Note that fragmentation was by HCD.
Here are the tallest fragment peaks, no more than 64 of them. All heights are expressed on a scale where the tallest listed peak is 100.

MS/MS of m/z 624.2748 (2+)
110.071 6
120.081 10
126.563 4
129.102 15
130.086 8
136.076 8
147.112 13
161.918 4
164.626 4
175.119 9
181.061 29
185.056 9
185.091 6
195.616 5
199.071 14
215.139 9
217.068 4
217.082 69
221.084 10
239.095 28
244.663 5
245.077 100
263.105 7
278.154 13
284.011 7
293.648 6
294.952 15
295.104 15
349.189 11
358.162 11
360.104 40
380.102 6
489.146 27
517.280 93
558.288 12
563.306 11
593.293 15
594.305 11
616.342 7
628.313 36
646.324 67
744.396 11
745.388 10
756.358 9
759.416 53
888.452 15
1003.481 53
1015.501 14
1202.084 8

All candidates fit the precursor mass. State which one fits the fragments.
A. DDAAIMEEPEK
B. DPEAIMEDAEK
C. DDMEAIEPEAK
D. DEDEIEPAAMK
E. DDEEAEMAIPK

D, namely DEDEIEPAAMK. Looking at matched b and y ions, we get 1 for A, 1 for B, 1 for C, 11 for D and 5 for E.

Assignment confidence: secure, 99%
Peak assignments: 147.112 y1, 278.154 y2, 349.189 y3, 517.280 y5, 646.324 y6, 759.416 y7, 888.452 y8, 1003.481 y9, 245.077 b2, 360.104 b3, 489.146 b4, 129.102 y1-H2O, 130.086 y1-NH3, 628.313 y6-H2O, 217.082 a2, 358.162 internal-DEI